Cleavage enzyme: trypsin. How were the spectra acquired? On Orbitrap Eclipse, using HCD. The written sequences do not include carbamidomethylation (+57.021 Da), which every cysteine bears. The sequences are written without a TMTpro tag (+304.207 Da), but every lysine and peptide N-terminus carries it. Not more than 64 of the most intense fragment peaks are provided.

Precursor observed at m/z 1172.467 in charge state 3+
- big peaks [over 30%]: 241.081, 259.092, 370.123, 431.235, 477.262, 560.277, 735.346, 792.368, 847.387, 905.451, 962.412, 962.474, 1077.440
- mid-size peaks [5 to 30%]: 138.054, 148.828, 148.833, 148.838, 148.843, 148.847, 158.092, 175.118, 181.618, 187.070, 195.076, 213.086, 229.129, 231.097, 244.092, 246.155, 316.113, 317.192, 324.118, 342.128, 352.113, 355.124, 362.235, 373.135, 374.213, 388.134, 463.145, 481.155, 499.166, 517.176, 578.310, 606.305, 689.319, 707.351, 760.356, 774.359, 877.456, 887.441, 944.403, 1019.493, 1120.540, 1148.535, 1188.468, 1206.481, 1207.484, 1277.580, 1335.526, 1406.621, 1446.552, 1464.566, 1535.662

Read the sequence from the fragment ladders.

Precursor m/z 1172.467, charge 3+, neutral mass 3514.379 Da.

For the y series, read from the C-terminus and start from water plus a proton (19.018):
y1 175.118: +156.100 = R
y2 246.155: +71.037 = A
y3 317.192: +71.037 = A
y4 374.213: +57.021 = G
y5 431.235: +57.022 = G
y6 560.277: +129.042 = E
y7 689.319: +129.042 = E
y8 760.356: +71.037 = A
y9 847.387: +87.031 = S
y10 962.412: +115.025 = D
y11 1077.440: +115.028 = D
y12 1206.481: +129.041 = E
y13 1335.526: +129.045 = E
y14 1464.566: +129.040 = E
Step from the final y ion to the whole peptide (MH+): 2050.82 = an open gap

The b-ion series, read from the N-terminus, with a start of 1.007 (one proton):
b1 362.235: +361.228 = G with the terminal +304.21
b2 477.262: +115.027 = D
b3 606.305: +129.043 = E
b4 735.346: +129.041 = E
b5 792.368: +57.022 = G
b6 905.451: +113.083 = L/I
b7 962.474: +57.023 = G
b8 1019.493: +57.019 = G
b9 1148.535: +129.042 = E
b10 1277.580: +129.045 = E
b11 1406.621: +129.041 = E
b12 1535.662: +129.041 = E

Between the cleavages of b 1535.662 and y 1464.566, by the precursor mass: 516.17 = an open gap

Reading, N- to C-terminus: GDEEGLGGEEEE[516.17]EEEDDSAEEGGAAR (unresolved stretches are given as masses). Mass does not tell L from I, so L stands for either.

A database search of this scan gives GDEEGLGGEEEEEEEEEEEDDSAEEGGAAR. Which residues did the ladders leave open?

516.17 = EEEE (calculated 516.170)
Peptide mass: 3514.395 Da (calculated).

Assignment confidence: confident, 99%
Peak annotations:
175.118 → y1
246.155 → y2
317.192 → y3
374.213 → y4
431.235 → y5
560.277 → y6
689.319 → y7
760.356 → y8
847.387 → y9
962.412 → y10
1077.440 → y11
1206.481 → y12
1335.526 → y13
1464.566 → y14
362.235 → b1
477.262 → b2
606.305 → b3
735.346 → b4
792.368 → b5
905.451 → b6
962.474 → b7
1019.493 → b8
1148.535 → b9
1277.580 → b10
1406.621 → b11
1535.662 → b12
158.092 → y1-NH3
229.129 → y2-NH3
944.403 → y10-H2O
1188.468 → y12-H2O
1446.552 → y14-H2O
774.359 → b5-H2O
887.441 → b6-H2O
578.310 → a3
707.351 → a4
877.456 → a6
1120.540 → a9
187.070 → int(EG)
231.097 → int(EE-CO)
241.081 → int(EE-H2O)
244.092 → int(GGE)
259.092 → int(EE)
316.113 → int(EEG)
370.123 → int(EEE-H2O)
373.135 → int(GGEE)
388.134 → int(EEE)
517.176 → int(EEEE)
1207.484 → y12 M+1